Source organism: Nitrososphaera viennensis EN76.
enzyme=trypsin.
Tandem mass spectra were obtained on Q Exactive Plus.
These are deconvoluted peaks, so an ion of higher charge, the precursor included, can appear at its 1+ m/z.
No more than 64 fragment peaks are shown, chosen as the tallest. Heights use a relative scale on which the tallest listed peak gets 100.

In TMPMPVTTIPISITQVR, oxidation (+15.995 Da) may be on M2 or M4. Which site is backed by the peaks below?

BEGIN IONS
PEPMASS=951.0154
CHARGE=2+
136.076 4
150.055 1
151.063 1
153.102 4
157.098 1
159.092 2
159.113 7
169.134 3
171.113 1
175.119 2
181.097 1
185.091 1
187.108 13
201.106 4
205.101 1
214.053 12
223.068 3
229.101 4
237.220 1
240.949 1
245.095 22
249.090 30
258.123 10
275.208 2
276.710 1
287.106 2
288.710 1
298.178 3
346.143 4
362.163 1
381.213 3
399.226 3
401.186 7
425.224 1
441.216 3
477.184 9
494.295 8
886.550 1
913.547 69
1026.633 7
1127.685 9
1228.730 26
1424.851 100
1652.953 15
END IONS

b2+ at 249.090, b3+ at 346.143 and y15+ at 1652.953 can be matched with the modification on M2, but not with it on M4. The site is M2, that is, TM[Oxidation]PMPVTTIPISITQVR.

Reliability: very high, 99%
Ions assigned: y1+ = 175.119; b2-CH4SO+ = 185.091; internal PM-CO = 201.106; internal PM = 229.101; internal M[Oxidation]P = 245.095; b2+ = 249.090; internal PVT = 298.178; b3+ = 346.143; internal PVTT = 399.226; internal PMPV = 425.224; b4+ = 477.184; y8+ = 913.547; y9+ = 1026.633; y10+ = 1127.685; y11+ = 1228.730; y13+ = 1424.851; y15+ = 1652.953